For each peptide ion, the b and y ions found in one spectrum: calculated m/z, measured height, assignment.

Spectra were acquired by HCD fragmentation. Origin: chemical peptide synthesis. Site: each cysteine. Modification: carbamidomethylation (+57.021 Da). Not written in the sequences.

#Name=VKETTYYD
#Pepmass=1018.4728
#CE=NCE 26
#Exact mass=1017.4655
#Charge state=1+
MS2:
228.1707 / 15.7 b2,
297.1081 / 9.4 y2,
357.2133 / 15.1 b3,
458.2609 / 18.6 b4,
559.3086 / 29.5 b5,
662.2668 / 8.4 y5,
722.3719 / 94.5 b6,
791.3094 / 11.4 y6,
885.4352 / 100.0 b7,
919.4044 / 13.6 y7

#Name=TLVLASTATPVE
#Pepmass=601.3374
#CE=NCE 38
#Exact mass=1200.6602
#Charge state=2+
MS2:
148.0604 / 61.5 y1,
215.1390 / 100.0 b2,
247.1288 / 30.3 y2,
314.2074 / 48.5 b3,
344.1816 / 93.6 y3,
427.2915 / 10.5 b4,
445.2293 / 10.7 y4,
498.3286 / 12.6 b5,
585.3607 / 2.6 b6

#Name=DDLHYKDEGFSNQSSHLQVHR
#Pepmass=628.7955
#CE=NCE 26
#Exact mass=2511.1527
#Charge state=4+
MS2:
175.1190 / 21.9 y1,
231.0612 / 14.4 b2,
312.1779 / 9.1 y2,
326.6981 / 8.9 y5++,
344.1452 / 4.8 b3,
386.6848 / 2.9 b6++,
395.2275 / 14.3 y6++,
402.5427 / 3.3 y10+++,
411.2463 / 11.0 y3,
431.5533 / 8.0 y11+++,
438.7436 / 9.3 y7++,
444.1983 / 13.4 b7++,
480.5761 / 8.1 y12+++,
481.2041 / 24.5 b4,
482.2596 / 17.7 y8++,
499.5833 / 3.8 y13+++,
508.7196 / 27.4 b8++,
539.3049 / 28.6 y4,
542.5975 / 1.9 y14+++,
546.2889 / 15.1 y9++,
580.9398 / 3.0 y15+++,
603.3104 / 42.1 y10++,
610.7646 / 29.1 b10++,
620.9310 / 20.2 b16+++,
623.6381 / 16.9 y16+++,
644.2675 / 8.6 b5,
646.8264 / 100.0 y11++,
652.3889 / 18.4 y5,
654.2806 / 9.2 b11++,
658.6257 / 9.9 b17+++,
677.9926 / 48.5 y17+++,
701.3118 / 5.6 b18+++,
711.3021 / 3.0 b12++,
720.3605 / 19.4 y12++,
723.6789 / 39.7 y18+++,
748.8713 / 34.9 y13++,
761.3735 / 7.1 y19+++,
772.3624 / 3.8 b6,
775.3313 / 2.6 b13++,
780.0209 / 4.5 b20+++,
789.4478 / 3.5 y6,
813.3926 / 6.6 y14++,
862.3633 / 2.1 b15++,
870.9061 / 6.8 y15++,
876.4799 / 2.4 y7,
887.3893 / 2.6 b7,
930.8928 / 3.0 b16++,
963.5119 / 2.1 y8,
1073.4534 / 2.0 b9,
1100.9983 / 3.1 b19++,
1220.5219 / 2.3 b10

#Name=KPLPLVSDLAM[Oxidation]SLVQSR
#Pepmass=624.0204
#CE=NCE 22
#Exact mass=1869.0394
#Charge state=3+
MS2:
175.1190 / 5.1 y1,
195.6084 / 0.3 y3++,
226.1550 / 2.5 b2,
245.1426 / 1.9 y4++,
262.1510 / 20.8 y2,
301.6847 / 3.0 y5++,
324.7258 / 0.5 b6++,
339.2391 / 8.1 b3,
345.2007 / 5.4 y6++,
368.2418 / 0.4 b7++,
390.2096 / 40.2 y3,
418.7184 / 38.7 y7++,
425.7553 / 9.1 b8++,
454.2369 / 22.4 y8++,
482.2973 / 16.7 b9++,
489.2780 / 100.0 y4,
510.7790 / 5.2 y9++,
517.8159 / 34.0 b10++,
549.3759 / 4.0 b5,
568.2924 / 1.4 y10++,
591.3336 / 50.0 b11++,
602.3621 / 30.6 y5,
611.8085 / 5.5 y11++,
634.8496 / 35.3 b12++,
648.4443 / 10.4 b6,
661.3427 / 1.1 y12++,
689.3940 / 71.2 y6,
691.3916 / 32.4 b13++,
735.4763 / 2.0 b7,
740.9258 / 15.3 b14++,
766.4111 / 4.3 y14++,
804.9551 / 7.1 b15++,
822.9531 / 1.9 y15++,
836.4294 / 37.4 y7,
848.4711 / 2.6 b16++,
850.5033 / 14.1 b8,
871.4795 / 1.0 y16++,
907.4666 / 13.1 y8,
963.5873 / 15.6 b9,
1020.5507 / 0.9 y9,
1034.6245 / 20.1 b10,
1135.5776 / 0.7 y10,
1181.6599 / 2.8 b11,
1222.6096 / 0.8 y11,
1268.6919 / 1.9 b12,
1381.7760 / 0.8 b13

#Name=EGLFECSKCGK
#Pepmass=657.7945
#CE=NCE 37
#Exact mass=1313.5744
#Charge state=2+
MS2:
147.1128 / 13.8 y1,
187.0713 / 100.0 b2,
204.1343 / 27.4 y2,
300.1554 / 41.0 b3,
364.1649 / 98.5 y3,
370.1649 / 13.9 y6++,
434.6862 / 8.4 y7++,
447.2238 / 3.8 b4,
476.2157 / 0.4 b8++,
492.2599 / 30.5 y4,
508.2204 / 37.2 y8++,
564.7625 / 5.7 y9++,
579.2919 / 49.0 y5,
593.2732 / 5.0 y10++,
739.3226 / 82.1 y6,
868.3652 / 67.1 y7,
951.4241 / 0.8 b8,
1015.4336 / 49.7 y8,
1111.4547 / 0.6 b9,
1128.5176 / 3.0 y9,
1168.4762 / 1.2 b10,
1185.5391 / 1.7 y10

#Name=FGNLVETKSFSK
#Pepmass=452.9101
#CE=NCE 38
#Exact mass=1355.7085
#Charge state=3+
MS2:
147.1128 / 32.5 y1,
205.0972 / 37.6 b2,
234.1448 / 45.7 y2,
319.1401 / 42.6 b3,
349.1976 / 5.4 y6++,
381.2133 / 32.3 y3,
432.2242 / 14.2 b4,
463.2531 / 14.6 y8++,
468.2453 / 100.0 y4,
596.3402 / 25.2 y5,
697.3879 / 58.4 y6,
826.4305 / 96.4 y7,
925.4989 / 58.3 y8,
1038.5830 / 4.8 y9

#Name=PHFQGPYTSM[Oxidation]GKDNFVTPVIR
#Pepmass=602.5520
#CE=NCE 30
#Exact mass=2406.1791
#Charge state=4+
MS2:
175.1190 / 13.6 y1,
235.1190 / 20.6 b2,
242.6657 / 28.0 y4++,
284.1373 / 2.3 b5++,
288.2030 / 7.3 y2,
293.1896 / 10.8 y5++,
332.6637 / 4.1 b6++,
382.1874 / 4.7 b3,
387.2714 / 7.6 y3,
414.1954 / 3.1 b7++,
464.7192 / 5.9 b8++,
484.3242 / 100.0 y4,
510.2459 / 9.5 b4,
567.2674 / 19.5 b5,
585.3719 / 84.7 y5,
623.3511 / 5.9 y11++,
641.9613 / 2.8 b17+++,
684.4403 / 14.2 y6,
696.8688 / 7.9 y12++,
740.3848 / 11.9 y13++,
788.8461 / 25.1 b14++,
790.9087 / 7.6 y14++,
827.3835 / 9.4 b7,
862.3803 / 25.0 b15++

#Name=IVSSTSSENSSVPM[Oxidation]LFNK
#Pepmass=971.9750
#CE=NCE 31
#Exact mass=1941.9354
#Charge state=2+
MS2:
147.1128 / 1.5 y1,
213.1598 / 17.0 b2,
261.1557 / 14.2 y2,
300.1918 / 7.1 b3,
408.2242 / 14.2 y3,
521.3082 / 7.6 y4,
668.3436 / 2.3 y5,
765.3964 / 100.0 y6,
864.4648 / 7.1 y7,
905.4211 / 1.5 b9,
951.4968 / 8.6 y8,
992.4531 / 1.8 b10,
1038.5288 / 7.8 y9,
1152.5718 / 8.9 y10,
1178.5536 / 1.8 b12,
1281.6144 / 4.1 y11,
1368.6464 / 3.9 y12,
1455.6785 / 5.9 y13

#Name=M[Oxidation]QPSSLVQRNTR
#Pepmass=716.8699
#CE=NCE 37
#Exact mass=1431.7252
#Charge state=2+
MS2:
175.1190 / 28.3 y1,
276.1013 / 18.4 b2,
276.1666 / 11.0 y2,
390.2096 / 10.9 y3,
443.7645 / 5.3 y7++,
487.2805 / 8.2 y8++,
530.7965 / 3.8 y9++,
579.3229 / 100.0 y10++,
643.3522 / 27.6 y11++,
674.3693 / 3.4 y5,
973.5538 / 3.4 y8,
1157.6385 / 34.9 y10